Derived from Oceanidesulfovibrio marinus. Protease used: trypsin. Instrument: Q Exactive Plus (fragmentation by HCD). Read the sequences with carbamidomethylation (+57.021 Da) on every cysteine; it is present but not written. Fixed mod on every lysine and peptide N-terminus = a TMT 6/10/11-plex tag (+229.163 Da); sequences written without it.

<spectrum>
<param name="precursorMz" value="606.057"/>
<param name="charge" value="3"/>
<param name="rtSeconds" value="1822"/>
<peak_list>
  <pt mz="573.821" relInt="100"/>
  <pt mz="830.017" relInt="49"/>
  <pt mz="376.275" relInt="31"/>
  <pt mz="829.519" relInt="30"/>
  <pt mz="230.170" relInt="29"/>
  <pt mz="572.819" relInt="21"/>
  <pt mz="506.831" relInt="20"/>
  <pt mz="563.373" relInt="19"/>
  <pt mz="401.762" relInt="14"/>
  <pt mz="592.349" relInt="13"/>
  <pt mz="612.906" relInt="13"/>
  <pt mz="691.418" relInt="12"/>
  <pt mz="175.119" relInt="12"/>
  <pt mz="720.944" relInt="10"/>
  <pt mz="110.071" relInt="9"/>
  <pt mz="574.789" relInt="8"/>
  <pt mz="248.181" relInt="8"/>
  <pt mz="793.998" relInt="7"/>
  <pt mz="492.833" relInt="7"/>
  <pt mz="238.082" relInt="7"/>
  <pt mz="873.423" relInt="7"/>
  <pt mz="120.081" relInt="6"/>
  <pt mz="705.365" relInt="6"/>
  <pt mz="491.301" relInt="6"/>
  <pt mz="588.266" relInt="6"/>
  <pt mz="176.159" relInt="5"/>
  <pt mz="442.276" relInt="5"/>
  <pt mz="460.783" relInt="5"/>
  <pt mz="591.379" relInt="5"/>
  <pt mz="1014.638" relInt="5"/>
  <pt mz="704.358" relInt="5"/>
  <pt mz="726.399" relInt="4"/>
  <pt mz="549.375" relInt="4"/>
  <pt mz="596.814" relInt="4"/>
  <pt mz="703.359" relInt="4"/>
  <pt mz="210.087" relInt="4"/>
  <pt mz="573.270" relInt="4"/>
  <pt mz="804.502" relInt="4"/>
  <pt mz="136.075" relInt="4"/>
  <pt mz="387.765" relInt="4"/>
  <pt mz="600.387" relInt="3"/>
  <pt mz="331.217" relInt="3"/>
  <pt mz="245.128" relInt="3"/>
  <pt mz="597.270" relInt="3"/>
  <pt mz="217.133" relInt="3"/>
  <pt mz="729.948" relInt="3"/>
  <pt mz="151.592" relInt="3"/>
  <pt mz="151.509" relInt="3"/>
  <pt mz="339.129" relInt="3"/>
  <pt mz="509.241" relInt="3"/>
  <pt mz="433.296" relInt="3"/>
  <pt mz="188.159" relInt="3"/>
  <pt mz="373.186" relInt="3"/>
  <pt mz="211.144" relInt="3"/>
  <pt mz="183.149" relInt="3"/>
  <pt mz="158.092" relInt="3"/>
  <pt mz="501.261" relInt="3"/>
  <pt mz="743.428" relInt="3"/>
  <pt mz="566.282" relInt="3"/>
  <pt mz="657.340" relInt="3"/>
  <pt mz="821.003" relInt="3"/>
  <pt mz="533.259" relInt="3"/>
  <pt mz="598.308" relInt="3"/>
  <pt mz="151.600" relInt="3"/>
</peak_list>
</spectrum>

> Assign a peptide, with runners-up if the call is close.
GGTKPLIVTDK [near certain, 99%]

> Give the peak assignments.
230.170 tag ion | 376.275 y1 | 401.762 b4++ | 491.301 y2 | 506.831 b6++ | 563.373 b7++ | 592.349 y3 | 612.906 b8++ | 691.418 y4 | 720.944 b10++ | 804.502 y5 | 1014.638 y7

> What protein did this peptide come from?
Iron-containing alcohol dehydrogenase (DQK91_21595, A0A6P1Z9T4), residues 34 to 44.